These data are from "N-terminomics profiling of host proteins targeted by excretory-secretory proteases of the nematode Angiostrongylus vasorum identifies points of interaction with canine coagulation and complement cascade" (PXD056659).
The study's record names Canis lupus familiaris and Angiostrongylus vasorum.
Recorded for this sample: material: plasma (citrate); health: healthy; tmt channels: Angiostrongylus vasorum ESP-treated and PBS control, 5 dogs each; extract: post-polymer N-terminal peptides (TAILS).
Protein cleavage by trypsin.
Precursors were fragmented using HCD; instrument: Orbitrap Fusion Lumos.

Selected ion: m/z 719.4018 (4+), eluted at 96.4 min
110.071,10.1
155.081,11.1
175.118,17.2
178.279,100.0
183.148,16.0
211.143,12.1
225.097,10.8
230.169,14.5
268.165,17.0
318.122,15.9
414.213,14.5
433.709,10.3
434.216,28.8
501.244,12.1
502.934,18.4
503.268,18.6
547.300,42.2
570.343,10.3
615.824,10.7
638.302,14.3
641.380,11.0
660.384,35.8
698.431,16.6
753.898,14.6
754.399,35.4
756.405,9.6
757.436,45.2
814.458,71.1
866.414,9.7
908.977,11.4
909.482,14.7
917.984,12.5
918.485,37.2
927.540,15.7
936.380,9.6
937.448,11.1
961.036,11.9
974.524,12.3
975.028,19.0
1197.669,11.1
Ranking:
1. IYHSHIDAPK[TMT6plex]DIASGLIGPLIVC[Carbamidomethyl]R | 99%
Modified residues: a TMT 6/10/11-plex tag on K10 and carbamidomethylation on C23; Elemental formula: C127[13C]4H213N34[15N]O35S; Calculated monoisotopic mass: 2873.5789 Da; Matched intensity: 71%; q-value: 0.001; Measured neutral mass: 2873.578 Da; Residues whose order the peaks leave open: I1-H3, I6-D7, P9-D11, I12-G15, V22-C23
Fragment assignments: 110.07 -> Imm-H, 155.08 -> internal GP, 175.12 -> y1+, 183.15 -> internal PL-CO, 211.14 -> internal PL, 225.10 -> internal HS, 230.17 -> cleaved tag, 268.17 -> internal IGP, 318.12 -> y2-NH3+, 414.21 -> b3+, 433.71 -> b7++, 434.22 -> y3+, 501.24 -> b4+, 502.93 -> b11+++, 503.27 -> b11+++ M+1, 547.30 -> y4+, 570.34 -> internal PK[TMT6plex]D, 638.30 -> b5+, 641.38 -> internal DAPK[TMT6plex], 660.38 -> y5+, 753.90 -> b11++, 757.44 -> y6+, 814.46 -> y7+, 866.41 -> b7+, 908.98 -> b15-H2O++, 909.48 -> b15-H2O++ M+1, 917.98 -> b15++, 927.54 -> y8+, 937.45 -> b8+, 974.52 -> b16++, 975.03 -> b16++ M+1